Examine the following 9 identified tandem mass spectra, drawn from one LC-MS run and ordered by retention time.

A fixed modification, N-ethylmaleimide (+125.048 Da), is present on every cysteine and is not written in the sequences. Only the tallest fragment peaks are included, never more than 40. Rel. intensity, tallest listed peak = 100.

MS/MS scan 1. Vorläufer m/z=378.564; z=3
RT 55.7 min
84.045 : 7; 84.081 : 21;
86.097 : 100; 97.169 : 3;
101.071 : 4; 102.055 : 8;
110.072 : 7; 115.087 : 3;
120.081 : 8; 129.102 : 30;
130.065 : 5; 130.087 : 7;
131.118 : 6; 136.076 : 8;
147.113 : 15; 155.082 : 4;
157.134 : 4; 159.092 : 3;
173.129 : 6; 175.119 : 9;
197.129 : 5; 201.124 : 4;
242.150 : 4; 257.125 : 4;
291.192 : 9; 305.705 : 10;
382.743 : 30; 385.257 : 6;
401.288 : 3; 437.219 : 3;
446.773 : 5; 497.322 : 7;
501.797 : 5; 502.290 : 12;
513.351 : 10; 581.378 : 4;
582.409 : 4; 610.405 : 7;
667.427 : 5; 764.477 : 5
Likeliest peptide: IQGAPGPPIRK (very high)
Calculated monoisotopic mass: 1132.6717 Da | Backbone bonds with an ion: 6 of 10
Peaks accounted for:
84.045: imm. Q-NH3
84.081: imm. K-NH3
86.097: imm. L/I
101.071: imm. Q
129.102: y(1)-H2O
130.087: y(1)-NH3
147.113: y(1)
155.082: internal-PG
242.150: b(2)
257.125: internal-QGA
305.705: y(5)^2+
382.743: y(7)^2+
446.773: y(9)^2+
502.290: y(10)-NH3^2+
513.351: y(4)
610.405: y(5)
667.427: y(6)
764.477: y(7)

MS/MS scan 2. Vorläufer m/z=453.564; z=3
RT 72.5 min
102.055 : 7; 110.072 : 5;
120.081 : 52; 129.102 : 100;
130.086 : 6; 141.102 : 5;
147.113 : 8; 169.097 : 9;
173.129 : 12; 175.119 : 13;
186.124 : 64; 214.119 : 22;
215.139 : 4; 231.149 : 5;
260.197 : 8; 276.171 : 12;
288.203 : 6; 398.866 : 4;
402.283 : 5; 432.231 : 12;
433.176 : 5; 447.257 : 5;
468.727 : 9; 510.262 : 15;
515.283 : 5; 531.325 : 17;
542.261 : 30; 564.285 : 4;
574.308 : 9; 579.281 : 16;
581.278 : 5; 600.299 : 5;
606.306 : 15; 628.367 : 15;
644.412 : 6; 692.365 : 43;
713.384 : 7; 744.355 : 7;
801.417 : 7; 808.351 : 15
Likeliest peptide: FKFKDEEM[Oxidation]IR (very high)
Calculated monoisotopic mass: 1357.6700 Da | Backbone bonds with an ion: 7 of 9 | Protein's organism: Drosophila melanogaster
Peaks accounted for:
102.055: imm. E
120.081: imm. F
175.119: y(1)
276.171: b(2)
288.203: y(2)
432.231: precursor-CH4SO^3+
468.727: y(7)^2+
510.262: y(8)-CH4SO^2+
542.261: y(8)^2+
564.285: y(4)
574.308: y(9)-CH4SO^2+
606.306: y(9)^2+
744.355: y(6)-CH4SO
808.351: y(6)

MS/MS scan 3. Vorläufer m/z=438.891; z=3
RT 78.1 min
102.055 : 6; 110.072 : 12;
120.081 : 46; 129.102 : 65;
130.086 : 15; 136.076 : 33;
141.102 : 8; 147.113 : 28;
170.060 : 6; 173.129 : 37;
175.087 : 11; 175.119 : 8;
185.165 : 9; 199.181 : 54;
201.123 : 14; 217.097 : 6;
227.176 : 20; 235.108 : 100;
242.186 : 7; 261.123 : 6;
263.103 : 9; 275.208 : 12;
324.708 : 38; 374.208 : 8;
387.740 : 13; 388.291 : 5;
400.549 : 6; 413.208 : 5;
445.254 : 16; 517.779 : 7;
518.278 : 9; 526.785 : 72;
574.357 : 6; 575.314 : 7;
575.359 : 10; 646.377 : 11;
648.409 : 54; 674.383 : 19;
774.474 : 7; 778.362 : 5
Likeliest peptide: DFYDKLEEKK (very high)
Calculated monoisotopic mass: 1313.6503 Da | Backbone bonds with an ion: 7 of 9
Peaks accounted for:
102.055: imm. E
120.081: imm. F
129.102: y(1)-H2O
130.086: y(1)-NH3
136.076: imm. Y
147.113: y(1)
235.108: a(2)
242.186: internal-KL
263.103: b(2)
275.208: y(2)
387.740: y(6)^2+
400.549: y(9)^3+
445.254: y(7)^2+
517.779: y(8)-H2O^2+
518.278: y(8)-H2O^2+ isotope
526.785: y(8)^2+
646.377: y(5)
774.474: y(6)

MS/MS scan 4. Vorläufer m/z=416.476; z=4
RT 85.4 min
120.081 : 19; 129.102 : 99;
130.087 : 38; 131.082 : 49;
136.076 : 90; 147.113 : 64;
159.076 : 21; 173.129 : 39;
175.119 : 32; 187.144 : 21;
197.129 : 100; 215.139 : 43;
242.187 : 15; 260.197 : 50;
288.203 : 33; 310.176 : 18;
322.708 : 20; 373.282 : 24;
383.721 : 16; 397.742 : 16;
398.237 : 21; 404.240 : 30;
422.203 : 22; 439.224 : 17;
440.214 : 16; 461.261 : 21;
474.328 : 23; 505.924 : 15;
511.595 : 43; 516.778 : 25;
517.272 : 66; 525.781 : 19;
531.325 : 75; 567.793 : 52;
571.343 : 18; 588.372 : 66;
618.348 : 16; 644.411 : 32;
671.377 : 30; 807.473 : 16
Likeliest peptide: LKQENENYLDKLR (very high)
Calculated monoisotopic mass: 1661.8737 Da | Backbone bonds with an ion: 9 of 12 | Protein's organism: Drosophila melanogaster
Peaks accounted for:
136.076: imm. Y
175.119: y(1)
242.187: b(2)
288.203: y(2)
322.708: y(5)^2+
404.240: y(6)^2+
461.261: y(7)^2+
516.778: y(8)-H2O^2+
517.272: y(12)^3+
525.781: y(8)^2+
531.325: y(4)
644.411: y(5)
807.473: y(6)

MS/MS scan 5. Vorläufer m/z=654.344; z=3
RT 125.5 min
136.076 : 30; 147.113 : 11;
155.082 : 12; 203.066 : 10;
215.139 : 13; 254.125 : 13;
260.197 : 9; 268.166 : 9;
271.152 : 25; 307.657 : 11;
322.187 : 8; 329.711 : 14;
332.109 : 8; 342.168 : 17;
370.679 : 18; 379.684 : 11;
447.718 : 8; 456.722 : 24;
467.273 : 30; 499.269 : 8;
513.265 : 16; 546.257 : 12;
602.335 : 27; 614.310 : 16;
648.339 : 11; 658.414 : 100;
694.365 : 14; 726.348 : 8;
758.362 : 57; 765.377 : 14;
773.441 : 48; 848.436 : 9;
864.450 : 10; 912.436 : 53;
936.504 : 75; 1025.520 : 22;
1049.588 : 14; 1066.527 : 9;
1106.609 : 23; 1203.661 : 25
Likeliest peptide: NRPVM[Oxidation]SGPGLYDPTTVLK (very high)
Calculated monoisotopic mass: 1960.0088 Da | Backbone bonds with an ion: 11 of 17 | Protein's organism: Drosophila melanogaster
Peaks accounted for:
136.076: imm. Y
147.113: y(1)
155.082: internal-GP
254.125: b(2)-NH3
260.197: y(2)
268.166: internal-PGL
271.152: b(2)
307.657: b(5)^2+
329.711: y(6)^2+
342.168: b(6)-H2O^2+
370.679: b(7)-H2O^2+
379.684: b(7)^2+
447.718: b(9)-H2O^2+
456.722: b(9)^2+
467.273: b(4)
513.265: b(10)^2+
546.257: internal-PGLYD
602.335: y(11)^2+
614.310: b(5)
648.339: precursor-H2O^3+
658.414: y(6)
694.365: b(7)-CH4SO
758.362: b(7)
773.441: y(7)
848.436: b(9)-CH4SO
912.436: b(9)
936.504: y(8)
1025.520: b(10)
1049.588: y(9)
1106.609: y(10)
1203.661: y(11)

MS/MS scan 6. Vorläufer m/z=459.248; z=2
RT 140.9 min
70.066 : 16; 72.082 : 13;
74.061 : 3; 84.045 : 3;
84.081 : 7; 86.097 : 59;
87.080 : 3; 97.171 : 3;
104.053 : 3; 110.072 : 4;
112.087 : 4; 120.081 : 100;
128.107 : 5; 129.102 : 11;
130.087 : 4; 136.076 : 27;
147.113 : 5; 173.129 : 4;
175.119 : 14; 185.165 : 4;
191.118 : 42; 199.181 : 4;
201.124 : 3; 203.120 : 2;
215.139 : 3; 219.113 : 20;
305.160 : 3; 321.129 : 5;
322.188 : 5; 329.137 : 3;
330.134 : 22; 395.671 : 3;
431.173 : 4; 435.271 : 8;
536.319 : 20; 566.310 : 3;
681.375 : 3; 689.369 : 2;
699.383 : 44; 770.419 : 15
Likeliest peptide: FAYTLFR (very high)
Calculated monoisotopic mass: 916.4807 Da | Backbone bonds with an ion: 6 of 6 | Protein's organism: Drosophila melanogaster
Peaks accounted for:
74.061: imm. T
86.097: imm. L/I
112.087: imm. R-NH3
120.081: imm. F
136.076: imm. Y
175.119: y(1)
191.118: a(2)
215.139: internal-TL
219.113: b(2)
305.160: y(2)-NH3
322.188: y(2)
435.271: y(3)
536.319: y(4)
681.375: y(5)-H2O
699.383: y(5)
770.419: y(6)

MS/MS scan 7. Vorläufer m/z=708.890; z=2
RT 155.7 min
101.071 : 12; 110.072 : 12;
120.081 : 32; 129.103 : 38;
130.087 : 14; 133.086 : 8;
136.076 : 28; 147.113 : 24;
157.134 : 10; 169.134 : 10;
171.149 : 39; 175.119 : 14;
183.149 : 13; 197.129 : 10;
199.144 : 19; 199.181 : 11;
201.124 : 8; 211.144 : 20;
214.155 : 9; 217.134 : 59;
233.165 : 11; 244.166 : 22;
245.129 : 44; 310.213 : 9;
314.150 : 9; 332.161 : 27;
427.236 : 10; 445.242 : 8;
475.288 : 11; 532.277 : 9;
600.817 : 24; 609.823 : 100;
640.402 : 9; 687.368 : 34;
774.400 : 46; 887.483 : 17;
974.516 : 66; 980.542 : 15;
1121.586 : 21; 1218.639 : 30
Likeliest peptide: VVPFSLSPDSLQK (very high)
Calculated monoisotopic mass: 1415.7660 Da | Backbone bonds with an ion: 8 of 12
Peaks accounted for:
101.071: imm. Q
120.081: imm. F
129.103: y(1)-H2O
130.087: y(1)-NH3
147.113: y(1)
169.134: internal-VP-CO
171.149: a(2)
197.129: internal-VP
199.144: b(2)
201.124: internal-SL
217.134: internal-PF-CO
245.129: internal-PF
314.150: internal-PFS-H2O
332.161: internal-PFS
445.242: internal-PFSL
475.288: y(4)
532.277: internal-PFSLS
600.817: y(11)-H2O^2+
609.823: y(11)^2+
687.368: y(6)
774.400: y(7)
887.483: y(8)
974.516: y(9)
1121.586: y(10)
1218.639: y(11)

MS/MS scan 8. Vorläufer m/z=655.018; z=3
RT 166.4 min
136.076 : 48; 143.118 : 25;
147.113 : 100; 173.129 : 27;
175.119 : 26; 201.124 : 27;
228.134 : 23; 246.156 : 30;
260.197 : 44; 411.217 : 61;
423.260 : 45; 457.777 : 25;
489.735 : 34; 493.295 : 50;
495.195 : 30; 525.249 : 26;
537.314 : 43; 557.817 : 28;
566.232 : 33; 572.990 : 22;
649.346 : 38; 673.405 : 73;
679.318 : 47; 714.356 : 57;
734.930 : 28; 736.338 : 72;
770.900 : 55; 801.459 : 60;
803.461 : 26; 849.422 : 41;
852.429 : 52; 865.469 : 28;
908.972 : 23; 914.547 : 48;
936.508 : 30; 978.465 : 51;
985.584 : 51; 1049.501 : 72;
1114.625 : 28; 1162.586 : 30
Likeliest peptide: GGDQHALGIEALQHLYLK (very high)
Calculated monoisotopic mass: 1962.0323 Da | Backbone bonds with an ion: 14 of 17 | Protein's organism: Drosophila melanogaster
Peaks accounted for:
136.076: imm. Y
147.113: y(1)
260.197: y(2)
423.260: y(3)
457.777: y(7)^2+
489.735: b(10)^2+
493.295: y(8)^2+
495.195: b(5)
525.249: b(11)^2+
557.817: y(9)^2+
566.232: b(6)
649.346: precursor-NH3^3+
673.405: y(5)
679.318: b(7)
714.356: b(14)^2+
734.930: y(13)^2+
736.338: b(8)
770.900: b(15)^2+
801.459: y(6)
803.461: y(14)^2+
849.422: b(9)
852.429: b(16)^2+
908.972: b(17)^2+
914.547: y(7)
978.465: b(10)
985.584: y(8)
1049.501: b(11)
1114.625: y(9)
1162.586: b(12)

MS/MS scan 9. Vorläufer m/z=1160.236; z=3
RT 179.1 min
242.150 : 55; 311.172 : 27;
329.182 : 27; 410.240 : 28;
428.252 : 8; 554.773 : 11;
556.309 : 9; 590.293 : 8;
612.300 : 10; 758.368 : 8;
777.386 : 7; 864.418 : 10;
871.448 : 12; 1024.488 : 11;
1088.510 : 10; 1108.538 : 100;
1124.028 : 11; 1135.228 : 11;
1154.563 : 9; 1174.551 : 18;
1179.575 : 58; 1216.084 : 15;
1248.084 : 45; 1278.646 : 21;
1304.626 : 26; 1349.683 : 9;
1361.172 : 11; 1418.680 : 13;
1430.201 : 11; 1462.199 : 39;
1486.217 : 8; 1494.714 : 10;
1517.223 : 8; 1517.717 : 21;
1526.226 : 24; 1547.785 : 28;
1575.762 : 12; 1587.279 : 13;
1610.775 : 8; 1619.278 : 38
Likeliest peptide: LQSVQSDLIFTAETHNM[Oxidation]PTAVAPFSGATTGTGGR (very high)
Calculated monoisotopic mass: 3477.6834 Da | Backbone bonds with an ion: 18 of 33 | Protein's organism: Drosophila melanogaster
Peaks accounted for:
242.150: b(2)
311.172: b(3)-H2O
329.182: b(3)
410.240: b(4)-H2O
428.252: b(4)
554.773: y(12)^2+
556.309: b(5)
590.293: y(13)^2+
758.368: b(7)
777.386: y(9)
864.418: y(10)
871.448: b(8)
1088.510: y(22)^2+
1108.538: y(12)
1124.028: y(23)^2+
1154.563: precursor-NH3^3+
1174.551: y(24)^2+
1179.575: y(13)
1216.084: y(25)-CH4SO^2+
1248.084: y(25)^2+
1278.646: y(14)
1304.626: y(26)^2+
1349.683: y(15)
1361.172: y(27)^2+
1418.680: y(28)^2+
1430.201: y(29)-CH4SO^2+
1462.199: y(29)^2+
1517.223: y(30)-H2O^2+
1517.717: y(30)-NH3^2+
1526.226: y(30)^2+
1547.785: y(17)
1575.762: y(31)^2+
1587.279: y(32)-CH4SO^2+
1610.775: y(32)-NH3^2+
1619.278: y(32)^2+

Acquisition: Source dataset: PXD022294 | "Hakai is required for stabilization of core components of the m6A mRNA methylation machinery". Sample from Drosophila melanogaster. Protein cleavage by trypsin. Acquisition: HCD on Q Exactive Plus.